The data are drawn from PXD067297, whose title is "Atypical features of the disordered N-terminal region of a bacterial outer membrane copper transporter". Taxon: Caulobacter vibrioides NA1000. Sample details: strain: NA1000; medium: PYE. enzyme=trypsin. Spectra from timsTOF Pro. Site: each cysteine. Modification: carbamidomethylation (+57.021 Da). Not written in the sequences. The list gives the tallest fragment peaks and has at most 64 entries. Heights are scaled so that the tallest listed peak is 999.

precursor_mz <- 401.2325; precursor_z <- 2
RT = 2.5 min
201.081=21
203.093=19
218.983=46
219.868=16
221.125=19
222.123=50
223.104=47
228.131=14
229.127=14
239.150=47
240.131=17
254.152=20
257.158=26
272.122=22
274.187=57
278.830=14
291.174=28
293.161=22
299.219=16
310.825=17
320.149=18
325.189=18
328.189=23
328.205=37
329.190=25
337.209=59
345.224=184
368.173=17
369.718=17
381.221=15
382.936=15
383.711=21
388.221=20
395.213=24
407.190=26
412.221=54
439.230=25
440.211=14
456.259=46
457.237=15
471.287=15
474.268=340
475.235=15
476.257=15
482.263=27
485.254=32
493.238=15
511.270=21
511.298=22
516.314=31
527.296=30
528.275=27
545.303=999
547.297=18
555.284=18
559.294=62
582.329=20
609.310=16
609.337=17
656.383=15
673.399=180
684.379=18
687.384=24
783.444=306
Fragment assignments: y2 274.187, y3 345.224, y4 474.268, y5 545.303, y6 673.399, y6++ 337.209, b2 257.158, b4 457.237, b4++ 229.127, b5 528.275, y4-H2O 456.259, y5-H2O 527.296, y6-NH3 656.383, b2-H2O 239.150, b2-NH3 240.131, b4-H2O 439.230, b4-NH3 440.211, b6-H2O 609.337, int AEA 272.122
Call: QKAEAVR - 99%
Mods: none | Chemical formula: C33H60N12O11 | Precursor mass error: -0.0 ppm | Share of listed intensity explained: 61% | Bond coverage: 5 of 6 | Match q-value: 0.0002 | Protein's organism: Caulobacter vibrioides | Precursor neutral mass: 800.450 Da | Stretches of unproven order: V6-R7